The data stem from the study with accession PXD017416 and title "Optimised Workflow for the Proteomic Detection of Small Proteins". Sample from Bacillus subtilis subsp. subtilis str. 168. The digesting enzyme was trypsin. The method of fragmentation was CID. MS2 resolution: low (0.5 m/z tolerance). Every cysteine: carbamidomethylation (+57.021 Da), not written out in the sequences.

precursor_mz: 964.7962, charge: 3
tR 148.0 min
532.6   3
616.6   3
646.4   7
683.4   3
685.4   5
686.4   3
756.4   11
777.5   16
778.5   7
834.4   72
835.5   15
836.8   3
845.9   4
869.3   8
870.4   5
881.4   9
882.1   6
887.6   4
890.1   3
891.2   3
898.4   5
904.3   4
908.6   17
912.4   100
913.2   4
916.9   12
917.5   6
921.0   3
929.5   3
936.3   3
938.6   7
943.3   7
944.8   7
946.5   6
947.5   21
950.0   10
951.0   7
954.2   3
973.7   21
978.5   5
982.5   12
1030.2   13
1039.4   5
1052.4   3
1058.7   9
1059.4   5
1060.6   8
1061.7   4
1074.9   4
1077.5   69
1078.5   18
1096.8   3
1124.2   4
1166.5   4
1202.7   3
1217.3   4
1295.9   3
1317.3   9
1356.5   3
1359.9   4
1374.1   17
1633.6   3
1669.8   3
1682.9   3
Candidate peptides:
1) [+43.0058]-RGEFMNEAVPAGEGAMAAILGMDAEALK	35%
Measured neutral mass: 2891.367 Da
Labelled peaks:
mz,ion
834.4,y8
1077.5,b9
973.7,b19²⁺
947.5,y9
1078.5,b9 iso1
1374.1,b27²⁺
777.5,y7
835.5,y8 iso1
1030.2,b20²⁺
916.9,b18²⁺
881.4,b17²⁺
1317.3,b26²⁺
1058.7,b21²⁺
1060.6,y10
778.5,y7 iso1
646.4,y6
1059.4,b9-H2O
978.5,b8
1124.2,b22²⁺
845.9,b16²⁺
1217.3,b24²⁺
1061.7,y10 iso1
929.5,y9-H2O
1202.7,y12